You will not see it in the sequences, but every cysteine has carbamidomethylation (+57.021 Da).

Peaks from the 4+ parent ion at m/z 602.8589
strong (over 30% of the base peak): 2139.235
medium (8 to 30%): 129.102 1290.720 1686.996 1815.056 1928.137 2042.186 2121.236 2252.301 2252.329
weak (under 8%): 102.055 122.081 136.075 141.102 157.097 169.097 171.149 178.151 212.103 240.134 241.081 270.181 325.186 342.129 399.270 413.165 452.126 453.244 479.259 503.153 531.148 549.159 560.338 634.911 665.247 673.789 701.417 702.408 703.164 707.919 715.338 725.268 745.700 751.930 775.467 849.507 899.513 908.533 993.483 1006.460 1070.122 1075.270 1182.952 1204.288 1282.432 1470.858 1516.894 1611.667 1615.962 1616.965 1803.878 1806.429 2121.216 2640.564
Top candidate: GVLPNIQAVLLPKKTESHHKAK - 90%
Molecular formula: C109H186N32O29
Monoisotopic mass: 2407.4063 Da
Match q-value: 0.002
Measured neutral mass: 2407.406 Da
Stretches of unproven order: G1-V2, P12-K22
Peak identities: {"102.055": "immonium E", "129.102": "a2", "157.097": "b2", "212.103": "int. PN", "270.181": "b3", "325.186": "int. LPN", "453.244": "int. PNIQ", "702.408": "y12(2+)", "899.513": "y16-NH3(2+)", "1070.122": "y19(2+)", "1290.720": "y11", "1516.894": "y13", "1615.962": "y14", "1686.996": "y15", "1815.056": "y16", "1928.137": "y17", "2042.186": "y18", "2121.236": "y19-H2O", "2139.235": "y19", "2252.329": "y20"}

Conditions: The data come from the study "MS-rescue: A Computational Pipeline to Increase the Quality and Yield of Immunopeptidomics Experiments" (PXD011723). The origin of the sample is Homo sapiens. Experimental condition: strain: Jurkat; material: cells; health: T-cell acute lymphoblastic leukemia; treatment: lysis with sodium deoxycholate; dose: 0.25% (w/v); extract: HLA class I immunoprecipitation (W6/32); fraction: pooled odd fractions. The peptides under study were measured in the absence of a protease digestion step. Recorded on Orbitrap Fusion Lumos.